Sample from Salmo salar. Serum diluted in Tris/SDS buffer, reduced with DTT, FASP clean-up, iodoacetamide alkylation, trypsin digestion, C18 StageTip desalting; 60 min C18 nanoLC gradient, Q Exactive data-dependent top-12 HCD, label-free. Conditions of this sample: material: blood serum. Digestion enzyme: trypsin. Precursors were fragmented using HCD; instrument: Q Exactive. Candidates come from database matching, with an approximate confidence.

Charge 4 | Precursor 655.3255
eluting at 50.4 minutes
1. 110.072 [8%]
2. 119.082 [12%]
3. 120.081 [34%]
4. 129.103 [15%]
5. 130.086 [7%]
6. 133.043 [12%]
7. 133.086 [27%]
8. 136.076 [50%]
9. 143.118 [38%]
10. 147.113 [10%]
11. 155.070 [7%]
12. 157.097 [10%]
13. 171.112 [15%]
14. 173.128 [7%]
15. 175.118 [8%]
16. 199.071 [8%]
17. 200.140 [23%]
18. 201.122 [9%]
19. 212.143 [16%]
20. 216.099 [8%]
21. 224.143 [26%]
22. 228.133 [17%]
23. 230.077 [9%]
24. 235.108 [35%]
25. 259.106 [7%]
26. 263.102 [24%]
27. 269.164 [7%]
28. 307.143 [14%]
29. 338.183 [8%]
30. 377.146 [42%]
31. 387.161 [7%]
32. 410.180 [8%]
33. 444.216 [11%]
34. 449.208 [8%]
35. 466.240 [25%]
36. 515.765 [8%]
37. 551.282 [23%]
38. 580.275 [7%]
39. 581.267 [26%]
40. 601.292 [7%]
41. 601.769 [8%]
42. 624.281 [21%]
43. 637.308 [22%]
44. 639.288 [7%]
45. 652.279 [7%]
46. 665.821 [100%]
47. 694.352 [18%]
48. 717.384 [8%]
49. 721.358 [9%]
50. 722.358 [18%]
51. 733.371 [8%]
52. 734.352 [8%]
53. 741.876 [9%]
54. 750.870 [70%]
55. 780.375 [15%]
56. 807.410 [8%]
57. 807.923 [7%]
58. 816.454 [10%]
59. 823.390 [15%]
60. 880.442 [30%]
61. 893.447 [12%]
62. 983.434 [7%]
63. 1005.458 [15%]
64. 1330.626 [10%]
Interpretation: VGISGNFDTNIGIGGDAHIRPGYC[+57.0215]K (99%)
PTMs: carbamidomethylation on C24; Matched intensity: 66%; Bond coverage: 12 of 24; From protein: Complement component C9 (c9, A0A1S3LT49); Protein positions: 381-405; Taxon: Salmo salar; Measured neutral mass: 2617.273 Da; Residues whose order the peaks leave open: V1-G2, I3-N10, G15-D16, H18-I19, P21-Y23
Marked peaks: 110.072 immonium H | 120.081 immonium F | 129.103 a2 | 130.086 y1-NH3 | 133.043 immonium C(cam) | 136.076 immonium Y | 143.118 internal GI-CO | 147.113 y1 | 157.097 b2 | 171.112 internal GI | 173.128 internal IS-CO | 200.140 internal NI-CO | 201.122 internal IS | 216.099 internal TN | 228.133 internal NI | 230.077 internal GGD | 235.108 internal FD-CO | 263.102 internal FD | 307.143 y2 | 377.146 internal NFD | 444.216 y12^3+ | 515.765 y8^2+ | 551.282 y9^2+ | 624.281 y5 | 637.308 y11^2+ | 665.821 y12^2+ | 722.358 y13^2+ | 741.876 y14-H2O^2+ | 750.870 y14^2+ | 780.375 y6 | 807.410 y15^2+ | 1005.458 b10 | 1330.626 y12